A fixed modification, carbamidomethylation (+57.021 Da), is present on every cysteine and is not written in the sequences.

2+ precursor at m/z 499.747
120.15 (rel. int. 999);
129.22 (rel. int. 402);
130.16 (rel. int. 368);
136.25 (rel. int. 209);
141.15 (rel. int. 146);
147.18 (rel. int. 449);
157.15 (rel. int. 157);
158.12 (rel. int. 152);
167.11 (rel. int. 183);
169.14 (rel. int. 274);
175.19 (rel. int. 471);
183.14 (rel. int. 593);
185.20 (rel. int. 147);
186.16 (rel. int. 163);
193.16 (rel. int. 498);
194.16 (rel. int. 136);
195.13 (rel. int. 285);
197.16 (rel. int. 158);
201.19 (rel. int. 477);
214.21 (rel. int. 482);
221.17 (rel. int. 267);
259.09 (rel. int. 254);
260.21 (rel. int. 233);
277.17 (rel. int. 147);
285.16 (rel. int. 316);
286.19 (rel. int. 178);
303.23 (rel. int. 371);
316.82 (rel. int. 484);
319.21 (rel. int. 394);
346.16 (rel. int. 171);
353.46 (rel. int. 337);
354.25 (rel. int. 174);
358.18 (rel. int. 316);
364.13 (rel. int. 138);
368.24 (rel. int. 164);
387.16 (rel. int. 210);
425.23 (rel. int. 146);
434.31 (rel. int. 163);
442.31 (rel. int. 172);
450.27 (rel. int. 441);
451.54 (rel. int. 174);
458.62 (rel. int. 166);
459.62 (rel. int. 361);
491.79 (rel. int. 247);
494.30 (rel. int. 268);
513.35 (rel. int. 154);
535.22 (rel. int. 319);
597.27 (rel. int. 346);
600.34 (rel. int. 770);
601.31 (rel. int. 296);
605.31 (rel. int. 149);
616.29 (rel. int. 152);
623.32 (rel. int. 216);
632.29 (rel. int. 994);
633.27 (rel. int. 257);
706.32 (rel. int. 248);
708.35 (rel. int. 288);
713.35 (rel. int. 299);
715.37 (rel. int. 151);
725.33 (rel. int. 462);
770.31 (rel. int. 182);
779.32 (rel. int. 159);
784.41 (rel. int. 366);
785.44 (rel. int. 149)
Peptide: EVM(ox)ESFIK, 99%
Mods: oxidation on M3
Elemental formula: C44H71N9O15S
Calculated monoisotopic mass: 997.4790 Da
Share of listed intensity explained: 16%
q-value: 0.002
From protein: Galactofuranose-binding protein YtfQ (ytfQ, P39325)
Protein positions: 198-205
Organism: Escherichia coli
Order not fixed by the main ion series: E1-V2, S5-I7
Assigned peaks: 120.15 imm F, 147.18 y1, 201.19 a2, 358.18 b3-H2O, 494.30 y4, 605.31 y5-H2O, 623.32 y5, 770.31 y6

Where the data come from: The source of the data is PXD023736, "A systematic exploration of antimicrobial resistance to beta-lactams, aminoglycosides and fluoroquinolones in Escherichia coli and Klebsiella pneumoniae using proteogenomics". The sample derives from Escherichia coli. Clinical Escherichia coli and Klebsiella pneumoniae isolates were profiled by whole genome sequencing, broth microdilution susceptibility testing and shotgun proteomics to see which antimicrobial resistance proteins can be detected by LC-MS/MS and explain resistance to beta-lactams, aminoglycosides and fluoroquinolones. Protein abundances, including porins, were compared between resistant and susceptible isolates. The sample was digested using trypsin. Peptides were fragmented with HCD and the spectra were recorded on Orbitrap Fusion Lumos. Fragments were measured at unit resolution, so match them within 0.5 m/z.